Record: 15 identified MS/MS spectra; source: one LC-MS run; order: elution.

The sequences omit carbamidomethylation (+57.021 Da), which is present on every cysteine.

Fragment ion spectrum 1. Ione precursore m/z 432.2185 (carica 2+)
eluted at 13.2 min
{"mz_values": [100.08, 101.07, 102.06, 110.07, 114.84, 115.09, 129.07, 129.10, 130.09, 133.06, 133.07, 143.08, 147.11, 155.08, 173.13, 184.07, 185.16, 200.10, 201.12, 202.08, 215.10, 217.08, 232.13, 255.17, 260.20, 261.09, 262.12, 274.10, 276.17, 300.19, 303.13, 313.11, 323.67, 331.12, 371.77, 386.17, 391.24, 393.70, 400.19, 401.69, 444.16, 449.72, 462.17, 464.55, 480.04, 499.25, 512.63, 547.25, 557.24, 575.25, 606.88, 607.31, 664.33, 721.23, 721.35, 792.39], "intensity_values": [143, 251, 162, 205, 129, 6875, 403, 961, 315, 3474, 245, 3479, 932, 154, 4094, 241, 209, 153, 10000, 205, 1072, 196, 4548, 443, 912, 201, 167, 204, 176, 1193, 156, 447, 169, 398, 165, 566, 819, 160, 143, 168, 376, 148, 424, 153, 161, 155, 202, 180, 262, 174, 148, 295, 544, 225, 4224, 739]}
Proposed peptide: AAGGSEMLK [very strong, 99%]
Annotation:
ion	m/z
a2	115.09
y7	721.35
b2	143.08
y1-H2O	129.10
y1	147.11
y2	260.20
y3	391.24
y8	792.39
y6	664.33
internal GGSE	331.12
y1-NH3	130.09
y5	607.31
internal GGS-H2O	184.07
internal GGS	202.08
internal GSE	274.10
y6-H2O++	323.67
immonium E	102.06
b3	200.10

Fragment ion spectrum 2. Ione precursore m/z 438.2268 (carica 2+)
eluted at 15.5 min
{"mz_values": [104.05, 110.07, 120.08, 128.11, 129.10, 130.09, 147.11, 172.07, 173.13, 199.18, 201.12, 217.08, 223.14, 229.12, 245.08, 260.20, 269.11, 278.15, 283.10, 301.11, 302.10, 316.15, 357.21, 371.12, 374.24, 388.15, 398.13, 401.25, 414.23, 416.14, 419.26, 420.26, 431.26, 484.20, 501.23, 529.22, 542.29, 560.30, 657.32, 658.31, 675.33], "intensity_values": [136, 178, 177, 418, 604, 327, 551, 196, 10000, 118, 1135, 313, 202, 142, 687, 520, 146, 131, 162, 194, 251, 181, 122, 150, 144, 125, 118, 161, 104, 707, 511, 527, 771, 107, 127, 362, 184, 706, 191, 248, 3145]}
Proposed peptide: SLDEGNLK [very strong, 99%]
Annotation:
ion	m/z
a2	173.13
y6	675.33
b2	201.12
y4	431.26
internal DEGN	416.14
y5	560.30
internal DE	245.08
y1-H2O	129.10
y1	147.11
y2	260.20
y1-NH3	130.09
internal DE-CO	217.08
internal DEG	302.10
y6-NH3	658.31
internal GN	172.07
internal EGN	301.11
y6-H2O	657.32
y5-H2O	542.29
b3	316.15
internal EGN-H2O	283.10
y3	374.24
internal LD	229.12
y3-NH3	357.21
b5-H2O	484.20
y4-NH3	414.23

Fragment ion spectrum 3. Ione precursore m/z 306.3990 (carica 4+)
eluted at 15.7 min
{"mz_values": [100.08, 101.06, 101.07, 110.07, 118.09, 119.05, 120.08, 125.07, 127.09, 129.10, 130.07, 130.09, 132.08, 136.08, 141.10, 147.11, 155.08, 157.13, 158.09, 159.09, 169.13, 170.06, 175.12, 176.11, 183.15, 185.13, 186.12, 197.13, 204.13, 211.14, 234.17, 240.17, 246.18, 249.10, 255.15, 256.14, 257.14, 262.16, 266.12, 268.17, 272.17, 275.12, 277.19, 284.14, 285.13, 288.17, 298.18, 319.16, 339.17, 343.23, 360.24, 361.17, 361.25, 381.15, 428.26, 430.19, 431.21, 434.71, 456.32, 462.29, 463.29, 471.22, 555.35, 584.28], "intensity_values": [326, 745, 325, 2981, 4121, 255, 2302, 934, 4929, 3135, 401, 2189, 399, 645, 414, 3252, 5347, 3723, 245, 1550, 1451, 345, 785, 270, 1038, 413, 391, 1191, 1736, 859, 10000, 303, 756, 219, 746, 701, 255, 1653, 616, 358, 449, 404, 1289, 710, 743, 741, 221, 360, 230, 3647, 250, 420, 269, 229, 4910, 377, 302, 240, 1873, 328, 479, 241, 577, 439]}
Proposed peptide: APWFHHQN[Deamidated]GK [strong, 90%]
Annotation:
ion	m/z
y1	147.11
y1-H2O	129.10
immonium H	110.07
immonium F	120.08
y1-NH3	130.09
y2	204.13
immonium W	159.09
y5	584.28
y6++	361.17
a2	141.10
y2-H2O	186.12
y4-NH3	430.19
y3	319.16
immonium Q	101.07
y7++	434.71

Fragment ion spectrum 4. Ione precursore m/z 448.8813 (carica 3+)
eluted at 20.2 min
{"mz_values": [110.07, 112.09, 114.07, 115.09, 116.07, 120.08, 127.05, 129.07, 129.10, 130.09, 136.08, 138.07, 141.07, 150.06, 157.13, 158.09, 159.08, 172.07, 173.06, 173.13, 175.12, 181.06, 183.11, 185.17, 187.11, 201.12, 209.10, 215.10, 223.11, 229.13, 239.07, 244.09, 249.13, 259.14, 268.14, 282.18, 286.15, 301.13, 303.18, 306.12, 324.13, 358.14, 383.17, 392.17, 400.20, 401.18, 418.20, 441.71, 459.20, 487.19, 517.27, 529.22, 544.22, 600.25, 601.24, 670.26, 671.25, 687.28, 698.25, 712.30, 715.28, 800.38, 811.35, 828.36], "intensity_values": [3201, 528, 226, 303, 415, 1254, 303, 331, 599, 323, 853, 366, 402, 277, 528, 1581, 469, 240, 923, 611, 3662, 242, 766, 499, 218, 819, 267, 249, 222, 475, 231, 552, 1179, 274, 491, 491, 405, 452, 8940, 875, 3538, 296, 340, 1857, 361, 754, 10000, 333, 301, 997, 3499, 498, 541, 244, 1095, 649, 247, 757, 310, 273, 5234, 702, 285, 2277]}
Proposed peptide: DAHYGGNLVDGAR [very strong, 99%]
Annotation:
ion	m/z
y4	418.20
y3	303.18
b7	715.28
y1	175.12
b3	324.13
y5	517.27
immonium H	110.07
b8	828.36
y1-NH3	158.09
b6	601.24
b4	487.19
internal DG	173.06
b3-H2O	306.12
immonium Y	136.08
a7	687.28
y4-NH3	401.18
internal DGA	244.09
b5	544.22
immonium R-NH3	112.09
y2-NH3	229.13
a2	159.08
internal HY	301.13
y3-NH3	286.15
y4-H2O	400.20
internal GA	129.07
b7-NH3	698.25
a4	459.20
b7++	358.14
y5++	259.14
internal AH	209.10
internal VD	215.10
internal GN	172.07
internal VD-CO	187.11

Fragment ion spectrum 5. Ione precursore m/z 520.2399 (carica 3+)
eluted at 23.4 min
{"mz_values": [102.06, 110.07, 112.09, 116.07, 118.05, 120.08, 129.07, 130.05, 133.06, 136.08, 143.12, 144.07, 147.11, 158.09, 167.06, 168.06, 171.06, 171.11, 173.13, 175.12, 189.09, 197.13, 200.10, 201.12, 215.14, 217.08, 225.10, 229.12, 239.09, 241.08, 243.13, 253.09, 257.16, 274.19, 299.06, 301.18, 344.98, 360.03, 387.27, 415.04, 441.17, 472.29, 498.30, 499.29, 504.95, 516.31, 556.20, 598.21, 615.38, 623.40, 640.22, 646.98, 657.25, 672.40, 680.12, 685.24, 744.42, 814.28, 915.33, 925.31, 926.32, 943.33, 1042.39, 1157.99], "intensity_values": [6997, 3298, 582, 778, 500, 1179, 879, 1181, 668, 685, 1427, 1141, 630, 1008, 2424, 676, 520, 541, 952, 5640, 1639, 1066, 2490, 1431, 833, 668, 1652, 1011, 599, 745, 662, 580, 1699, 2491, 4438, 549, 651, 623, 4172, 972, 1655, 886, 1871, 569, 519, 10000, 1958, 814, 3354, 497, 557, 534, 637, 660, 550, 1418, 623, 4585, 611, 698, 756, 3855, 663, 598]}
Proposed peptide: DTSHDEEEVEIVR as its M+1 isotope [very strong, 99%]
Annotation:
ion	m/z
y4	516.31
immonium E	102.06
y1	175.12
b7	814.28
y3	387.27
b8	943.33
y5	615.38
immonium H	110.07
y2	274.19
b5	556.20
y4-H2O	498.30
y2-NH3	257.16
b4	441.17
internal SH	225.10
a2	189.09
internal EV-CO	201.12
b6	685.24
internal EV	229.12
y1-NH3	158.09
internal EI-CO	215.14
b8-H2O 13C	926.32
b8-H2O	925.31
b2	217.08
internal EI	243.13
a6	657.25
y6	744.42
a8	915.33
immonium R-NH3	112.09
internal HD	253.09
y4-NH3	499.29

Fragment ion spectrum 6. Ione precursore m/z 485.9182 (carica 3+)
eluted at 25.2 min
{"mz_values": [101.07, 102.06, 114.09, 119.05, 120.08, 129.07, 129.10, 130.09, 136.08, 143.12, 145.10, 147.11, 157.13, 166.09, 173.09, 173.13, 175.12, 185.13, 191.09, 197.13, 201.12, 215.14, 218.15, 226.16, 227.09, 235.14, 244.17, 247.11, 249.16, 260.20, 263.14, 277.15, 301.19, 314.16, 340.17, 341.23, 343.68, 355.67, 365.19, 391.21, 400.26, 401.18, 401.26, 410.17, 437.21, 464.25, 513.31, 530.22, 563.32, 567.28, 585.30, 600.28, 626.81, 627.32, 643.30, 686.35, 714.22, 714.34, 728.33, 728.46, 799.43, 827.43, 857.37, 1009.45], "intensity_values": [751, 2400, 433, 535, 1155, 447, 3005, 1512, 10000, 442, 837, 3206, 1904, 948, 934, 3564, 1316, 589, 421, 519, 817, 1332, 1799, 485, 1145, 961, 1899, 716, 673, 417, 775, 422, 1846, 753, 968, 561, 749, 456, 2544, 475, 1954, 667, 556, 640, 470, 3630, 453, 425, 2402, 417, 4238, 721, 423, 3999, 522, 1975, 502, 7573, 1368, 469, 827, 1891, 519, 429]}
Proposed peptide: ALREDELYVM[Oxidation]AK as its M+2 isotope [very strong, 99%]
Annotation:
ion	m/z
immonium Y	136.08
b6	714.34
b5	585.30
y5	627.32
y4	464.25
y1	147.11
y1-H2O	129.10
y3	365.19
y5-CH4SO	563.32
immonium E	102.06
a6	686.35
y4-CH4SO	400.26
a2	157.13
b7	827.43
y3-CH4SO	301.19
y2	218.15
y1-NH3	130.09
internal YV-CO	235.14
a7	799.43
y2-NH3	201.12
internal YV	263.14
y5++	314.16
internal VM[Oxidation]	247.11
internal LY-CO	249.16
internal RED	401.18
internal YVM[Oxidation]	410.17
b2	185.13
b3	341.23
internal REDE	530.22
internal LY	277.15

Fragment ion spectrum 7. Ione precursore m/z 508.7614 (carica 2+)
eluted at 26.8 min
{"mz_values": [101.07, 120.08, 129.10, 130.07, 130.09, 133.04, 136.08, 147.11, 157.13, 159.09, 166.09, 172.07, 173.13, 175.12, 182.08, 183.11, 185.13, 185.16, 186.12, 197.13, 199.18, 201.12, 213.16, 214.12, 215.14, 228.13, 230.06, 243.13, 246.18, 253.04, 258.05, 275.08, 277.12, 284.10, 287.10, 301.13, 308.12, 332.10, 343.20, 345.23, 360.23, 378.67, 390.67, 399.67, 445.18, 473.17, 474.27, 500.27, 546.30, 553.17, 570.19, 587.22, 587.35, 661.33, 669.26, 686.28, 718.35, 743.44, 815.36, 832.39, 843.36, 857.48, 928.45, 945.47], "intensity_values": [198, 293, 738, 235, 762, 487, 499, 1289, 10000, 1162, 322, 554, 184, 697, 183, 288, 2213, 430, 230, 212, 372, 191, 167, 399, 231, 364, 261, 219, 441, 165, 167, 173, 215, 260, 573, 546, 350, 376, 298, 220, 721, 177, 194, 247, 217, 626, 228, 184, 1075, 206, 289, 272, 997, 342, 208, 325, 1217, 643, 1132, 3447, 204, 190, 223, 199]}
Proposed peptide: ALNGN[Deamidated]WNVK [very strong, 99%]
Annotation:
ion	m/z
a2	157.13
y7	832.39
b2	185.13
y1	147.11
y6	718.35
immonium W	159.09
y7-NH3	815.36
y4	546.30
y1-NH3	130.09
y1-H2O	129.10
y3	360.23
internal NGN[Deamidated]	287.10
internal NG	172.07
internal WN	301.13
y2	246.18
internal NV	214.12
internal LN	228.13
y5	661.33
y3-NH3	343.20
internal NV-CO	186.12
y8-NH3	928.45

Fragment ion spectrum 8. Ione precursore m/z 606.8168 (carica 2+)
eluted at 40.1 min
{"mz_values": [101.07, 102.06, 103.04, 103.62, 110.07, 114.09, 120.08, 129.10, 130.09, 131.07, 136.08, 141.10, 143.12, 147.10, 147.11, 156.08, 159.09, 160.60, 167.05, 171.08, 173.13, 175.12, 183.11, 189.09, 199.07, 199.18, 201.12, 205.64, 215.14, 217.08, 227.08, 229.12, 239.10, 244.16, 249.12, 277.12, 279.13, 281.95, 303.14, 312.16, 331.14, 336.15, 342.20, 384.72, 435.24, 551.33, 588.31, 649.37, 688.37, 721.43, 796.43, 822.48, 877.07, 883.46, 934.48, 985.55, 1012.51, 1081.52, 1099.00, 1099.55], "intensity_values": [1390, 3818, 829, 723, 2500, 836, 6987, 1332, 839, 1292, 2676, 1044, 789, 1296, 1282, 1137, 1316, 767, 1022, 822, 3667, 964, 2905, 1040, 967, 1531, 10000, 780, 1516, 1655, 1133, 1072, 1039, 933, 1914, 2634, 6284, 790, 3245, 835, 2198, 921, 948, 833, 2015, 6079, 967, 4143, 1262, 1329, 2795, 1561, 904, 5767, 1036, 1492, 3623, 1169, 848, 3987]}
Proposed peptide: LSESFTLRPY [very strong, 99%]
Annotation:
ion	m/z
b2	201.12
immonium F	120.08
y2	279.13
y7	883.46
y5	649.37
y9	1099.55
immonium E	102.06
a2	173.13
y8	1012.51
b2-H2O	183.11
y6	796.43
immonium Y	136.08
y3	435.24
internal FT	249.12
internal SE	217.08
internal TL	215.14
y9-H2O	1081.52
internal SE-CO	189.09
internal SE-H2O	199.07
internal SFT	336.15
b3-H2O	312.16

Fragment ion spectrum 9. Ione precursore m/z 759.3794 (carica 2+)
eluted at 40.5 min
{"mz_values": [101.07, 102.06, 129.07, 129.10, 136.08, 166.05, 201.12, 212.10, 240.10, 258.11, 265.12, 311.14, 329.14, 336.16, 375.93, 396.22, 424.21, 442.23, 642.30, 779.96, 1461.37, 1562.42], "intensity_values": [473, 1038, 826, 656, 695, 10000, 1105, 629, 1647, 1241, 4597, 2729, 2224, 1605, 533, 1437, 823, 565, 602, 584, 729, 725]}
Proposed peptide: EQAIIAEEAGAVAVM[Oxidation] [strong, 90%]
Annotation:
ion	m/z
y1	166.05
y2	265.12
b3-H2O	311.14
b3	329.14
b2-H2O	240.10
y3	336.16
b2	258.11
y2-CH4SO	201.12
a1	102.06
internal AG	129.07
b4-H2O	424.21
b4	442.23
immonium Q	101.07

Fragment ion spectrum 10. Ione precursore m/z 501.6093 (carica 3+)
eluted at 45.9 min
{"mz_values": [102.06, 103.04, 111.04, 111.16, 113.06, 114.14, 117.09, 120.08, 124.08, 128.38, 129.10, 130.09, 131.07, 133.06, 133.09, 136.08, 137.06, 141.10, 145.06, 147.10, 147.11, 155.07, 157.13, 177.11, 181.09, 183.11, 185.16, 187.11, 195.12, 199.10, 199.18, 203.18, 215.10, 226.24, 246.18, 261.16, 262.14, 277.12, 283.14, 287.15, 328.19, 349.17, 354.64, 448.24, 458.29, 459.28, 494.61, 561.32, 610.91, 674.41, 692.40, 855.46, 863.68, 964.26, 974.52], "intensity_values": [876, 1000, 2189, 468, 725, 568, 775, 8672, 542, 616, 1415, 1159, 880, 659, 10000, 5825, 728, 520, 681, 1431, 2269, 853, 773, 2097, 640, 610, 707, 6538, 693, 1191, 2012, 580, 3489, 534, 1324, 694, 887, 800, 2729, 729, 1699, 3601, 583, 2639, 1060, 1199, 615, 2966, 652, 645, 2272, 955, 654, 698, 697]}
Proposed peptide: DVLLSGGDALLVSDK as its M+1 isotope [very strong, 99%]
Annotation:
ion	m/z
a2	187.11
y3	349.17
b2	215.10
y5	561.32
y4	448.24
y1	147.11
b3	328.19
y1-H2O	129.10
y1-NH3	130.09
y2	262.14
y10	974.52
y6	674.41

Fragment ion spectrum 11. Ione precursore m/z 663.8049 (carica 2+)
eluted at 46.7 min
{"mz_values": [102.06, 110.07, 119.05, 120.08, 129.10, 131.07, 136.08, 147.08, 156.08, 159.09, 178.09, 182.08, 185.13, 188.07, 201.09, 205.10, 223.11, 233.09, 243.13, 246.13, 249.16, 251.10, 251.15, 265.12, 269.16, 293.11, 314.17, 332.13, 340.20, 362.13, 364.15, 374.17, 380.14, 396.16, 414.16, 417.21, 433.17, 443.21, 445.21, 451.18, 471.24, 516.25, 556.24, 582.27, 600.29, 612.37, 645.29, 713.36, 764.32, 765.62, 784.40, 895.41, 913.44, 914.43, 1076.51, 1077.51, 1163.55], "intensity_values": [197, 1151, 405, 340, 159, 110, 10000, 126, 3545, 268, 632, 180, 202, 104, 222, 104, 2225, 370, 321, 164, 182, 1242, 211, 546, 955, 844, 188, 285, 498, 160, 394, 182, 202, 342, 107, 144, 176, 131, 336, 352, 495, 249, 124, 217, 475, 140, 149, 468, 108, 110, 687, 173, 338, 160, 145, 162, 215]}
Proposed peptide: YSYEALEMALH [very strong, 99%]
Annotation:
ion	m/z
immonium Y	136.08
y1	156.08
a2	223.11
b2	251.10
immonium H	110.07
y2	269.16
internal YE	293.11
y7	784.40
internal YE-CO	265.12
y3	340.20
y4	471.24
y5	600.29
y6	713.36
internal YEA	364.15
b2-H2O	233.09
internal SYEA	451.18
b3-H2O	396.16
y8	913.44
internal ALEM	445.21
internal LE	243.13
internal EMA	332.13
internal EA	201.09
y10++	582.27
y10	1163.55
y2-H2O	251.15
internal SYE	380.14
internal AL	185.13
immonium E	102.06
internal EAL	314.17
internal LEM	374.17
y9 13C	1077.51
internal SYE-H2O	362.13
y9	1076.51
internal EALE	443.21
b3	414.16

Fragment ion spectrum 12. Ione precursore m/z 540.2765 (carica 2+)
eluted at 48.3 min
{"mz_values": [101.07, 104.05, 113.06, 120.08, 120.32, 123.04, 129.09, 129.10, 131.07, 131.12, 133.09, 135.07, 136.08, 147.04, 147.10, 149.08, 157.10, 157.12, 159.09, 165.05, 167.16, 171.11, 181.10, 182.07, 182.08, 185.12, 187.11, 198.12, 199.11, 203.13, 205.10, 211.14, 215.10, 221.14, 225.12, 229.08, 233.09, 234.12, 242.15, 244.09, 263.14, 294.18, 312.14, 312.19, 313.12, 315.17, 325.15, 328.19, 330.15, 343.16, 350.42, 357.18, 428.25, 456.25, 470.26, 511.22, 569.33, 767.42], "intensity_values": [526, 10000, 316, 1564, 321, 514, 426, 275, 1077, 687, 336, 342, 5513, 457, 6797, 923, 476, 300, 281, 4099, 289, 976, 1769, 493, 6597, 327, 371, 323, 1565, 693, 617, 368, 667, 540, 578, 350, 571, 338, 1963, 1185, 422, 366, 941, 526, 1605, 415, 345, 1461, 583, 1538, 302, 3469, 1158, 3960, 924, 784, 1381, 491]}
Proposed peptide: IQDVLPTMY [very strong, 99%]
Annotation:
ion	m/z
immonium M	104.05
y1	182.08
immonium Y	136.08
b4	456.25
b3	357.18
b2	242.15
internal PT-H2O	181.10
y2	313.12
internal PT	199.11
internal QDV	343.16
internal DVL	328.19
b5	569.33
internal QD	244.09
a4	428.25
internal PT-CO	171.11
internal PTM-H2O	312.14
y4	511.22
internal DV	215.10
internal TM-CO	205.10
internal PTM	330.15
b2-NH3	225.12
internal TM	233.09
immonium Q	101.07
internal LPT	312.19
internal DV-CO	187.11
internal LP	211.14
internal LPT-H2O	294.18

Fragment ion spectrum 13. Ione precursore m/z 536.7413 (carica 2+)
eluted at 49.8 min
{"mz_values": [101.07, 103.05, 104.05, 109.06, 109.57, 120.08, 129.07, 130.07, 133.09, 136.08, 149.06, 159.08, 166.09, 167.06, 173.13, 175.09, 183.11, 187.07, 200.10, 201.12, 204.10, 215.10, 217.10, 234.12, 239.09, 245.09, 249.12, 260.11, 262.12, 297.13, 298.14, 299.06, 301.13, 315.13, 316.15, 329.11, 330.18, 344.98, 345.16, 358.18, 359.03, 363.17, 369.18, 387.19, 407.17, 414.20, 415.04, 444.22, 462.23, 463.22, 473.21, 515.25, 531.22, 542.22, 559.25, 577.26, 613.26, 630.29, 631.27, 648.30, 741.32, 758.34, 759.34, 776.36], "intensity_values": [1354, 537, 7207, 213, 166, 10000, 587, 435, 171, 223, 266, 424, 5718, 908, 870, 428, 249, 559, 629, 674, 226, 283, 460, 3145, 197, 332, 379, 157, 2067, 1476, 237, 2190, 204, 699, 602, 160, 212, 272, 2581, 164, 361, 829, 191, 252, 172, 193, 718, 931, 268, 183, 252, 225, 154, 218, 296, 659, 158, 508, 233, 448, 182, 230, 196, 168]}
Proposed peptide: NFTVDAQMF [very strong, 99%]
Annotation:
ion	m/z
immonium F	120.08
immonium M	104.05
y1	166.09
a2	234.12
b3-H2O	345.16
b2	262.12
y2	297.13
immonium Q	101.07
b4-H2O	444.22
internal TV-CO	173.13
b3	363.17
internal DAQ	315.13
internal TV	201.12
b5	577.26
internal AQ	200.10
internal TVD	316.15
internal DA	187.07
b6-H2O	630.29
b6	648.30
internal DA-CO	159.08
internal FT	249.12
b2-NH3	245.09
b5-H2O	559.25
internal VD	215.10
b4	462.23
internal TVDA	387.19
internal TV-H2O	183.11
b6-NH3	631.27
b7-H2O	758.34
b7-NH3	759.34
internal VDAQ	414.20
internal FTVD	463.22
y3-H2O	407.17
b7	776.36
internal QM	260.11

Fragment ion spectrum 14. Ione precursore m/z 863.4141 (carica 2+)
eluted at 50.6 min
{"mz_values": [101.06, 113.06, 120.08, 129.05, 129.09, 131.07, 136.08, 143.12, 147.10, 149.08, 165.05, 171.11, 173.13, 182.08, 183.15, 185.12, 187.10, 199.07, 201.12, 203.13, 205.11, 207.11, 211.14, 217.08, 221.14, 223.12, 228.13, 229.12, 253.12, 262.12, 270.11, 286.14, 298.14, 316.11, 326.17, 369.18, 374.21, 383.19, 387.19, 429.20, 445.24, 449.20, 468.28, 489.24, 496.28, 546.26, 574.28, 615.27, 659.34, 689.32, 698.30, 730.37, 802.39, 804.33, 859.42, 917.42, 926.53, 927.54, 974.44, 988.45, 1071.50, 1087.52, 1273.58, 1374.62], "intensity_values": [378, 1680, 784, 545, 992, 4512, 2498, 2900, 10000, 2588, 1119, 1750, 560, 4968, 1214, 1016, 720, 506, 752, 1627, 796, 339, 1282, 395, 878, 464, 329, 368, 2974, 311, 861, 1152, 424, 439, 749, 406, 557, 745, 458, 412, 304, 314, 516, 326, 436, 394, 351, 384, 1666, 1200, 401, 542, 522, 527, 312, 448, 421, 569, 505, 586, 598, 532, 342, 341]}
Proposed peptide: GIDPLYAEDIADTVAY [very strong, 99%]
Annotation:
ion	m/z
y1	182.08
y2	253.12
a2	143.12
immonium Y	136.08
b2	171.11
b6	659.34
internal PLYAED	689.32
b3	286.14
internal IDP	326.17
b4	383.19
internal PLY	374.21
b7	730.37
b10	1087.52
a5	468.28
b9	974.44
internal ADTV	387.19
internal AED	316.11
b5	496.28
internal AEDI	429.20
b12	1273.58
b13	1374.62
internal DPLY	489.24
b8	859.42
internal PLYA	445.24

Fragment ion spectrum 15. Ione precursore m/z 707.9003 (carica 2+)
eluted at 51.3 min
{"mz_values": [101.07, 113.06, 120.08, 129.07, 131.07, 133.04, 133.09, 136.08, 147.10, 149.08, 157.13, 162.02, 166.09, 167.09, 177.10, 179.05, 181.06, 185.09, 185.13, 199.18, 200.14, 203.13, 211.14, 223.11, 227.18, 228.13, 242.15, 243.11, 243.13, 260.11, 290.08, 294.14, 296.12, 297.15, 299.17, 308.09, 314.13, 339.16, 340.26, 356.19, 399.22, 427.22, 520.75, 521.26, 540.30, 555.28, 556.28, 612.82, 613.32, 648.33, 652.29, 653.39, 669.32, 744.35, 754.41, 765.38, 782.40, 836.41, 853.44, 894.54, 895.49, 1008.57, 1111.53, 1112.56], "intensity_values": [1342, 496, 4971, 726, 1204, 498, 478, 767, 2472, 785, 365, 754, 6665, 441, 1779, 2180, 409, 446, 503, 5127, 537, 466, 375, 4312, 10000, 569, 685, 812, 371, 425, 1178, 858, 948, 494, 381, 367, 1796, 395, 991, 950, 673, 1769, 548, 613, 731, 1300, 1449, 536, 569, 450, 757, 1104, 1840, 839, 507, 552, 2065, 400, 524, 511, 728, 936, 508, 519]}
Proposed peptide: ILIPSEIQNLAGF [very strong, 99%]
Annotation:
ion	m/z
b2	227.18
y1	166.09
a2	199.18
immonium F	120.08
y2	223.11
internal PSEIQN	669.32
internal PSE	314.13
internal IPSE	427.22
immonium Q	101.07
internal PSEIQ	555.28
b6	653.39
b3	340.26
internal IQN	356.19
internal PSE-H2O	296.12
b9	1008.57
y3	294.14
internal QN	243.11
internal AG	129.07
internal IQ	242.15
internal NL	228.13
internal NL-CO	200.14
internal LA	185.13
internal PS	185.09
internal NLA	299.17
internal IP	211.14
internal EI	243.13
internal LA-CO	157.13

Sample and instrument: Peptides were generated by digestion with trypsin. Instrument used: Q Exactive HF. Fragmentation used: HCD.